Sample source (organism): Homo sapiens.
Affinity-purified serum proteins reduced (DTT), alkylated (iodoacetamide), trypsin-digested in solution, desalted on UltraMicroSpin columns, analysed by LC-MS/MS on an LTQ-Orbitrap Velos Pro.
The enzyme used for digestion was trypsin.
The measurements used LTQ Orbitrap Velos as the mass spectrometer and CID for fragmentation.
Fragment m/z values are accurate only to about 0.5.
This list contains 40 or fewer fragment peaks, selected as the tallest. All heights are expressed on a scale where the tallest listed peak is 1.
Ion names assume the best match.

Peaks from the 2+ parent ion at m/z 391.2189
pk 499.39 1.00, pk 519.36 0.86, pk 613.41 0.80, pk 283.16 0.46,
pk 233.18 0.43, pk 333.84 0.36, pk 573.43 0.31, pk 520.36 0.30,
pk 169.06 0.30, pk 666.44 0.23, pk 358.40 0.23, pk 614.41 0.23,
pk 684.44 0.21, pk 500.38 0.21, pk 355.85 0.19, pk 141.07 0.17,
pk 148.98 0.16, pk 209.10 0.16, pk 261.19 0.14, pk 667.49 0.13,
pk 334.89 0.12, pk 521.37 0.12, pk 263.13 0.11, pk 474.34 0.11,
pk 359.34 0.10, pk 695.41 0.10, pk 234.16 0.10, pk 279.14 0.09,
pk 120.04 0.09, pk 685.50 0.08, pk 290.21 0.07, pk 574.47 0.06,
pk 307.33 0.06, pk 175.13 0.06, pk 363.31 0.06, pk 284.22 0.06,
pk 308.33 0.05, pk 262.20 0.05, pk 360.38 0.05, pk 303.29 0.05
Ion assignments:
  175.13 y1 +R
  303.29 y2 +Q
  499.39 y4 +PV
  613.41 y5 +N
  307.33 y5^2+
  684.44 y6 +A
  169.06 b2 +PA
  283.16 b3 +N
  666.44 y6-H2O
  363.31 b4-NH3
  141.07 a2
  500.38 y4 iso1
  614.41 y5 iso1
  667.49 y6-H2O iso1
  685.50 y6 iso1
ID: PANPVQR
Certainty: 99%
PTMs: none; Formula: C33H56N12O10; Theoretical neutral mass: 780.4242 Da; Bonds covered: 5 of 6; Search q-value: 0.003; Specificity: one end was not made by the enzyme; Stretches of unproven order: P4-V5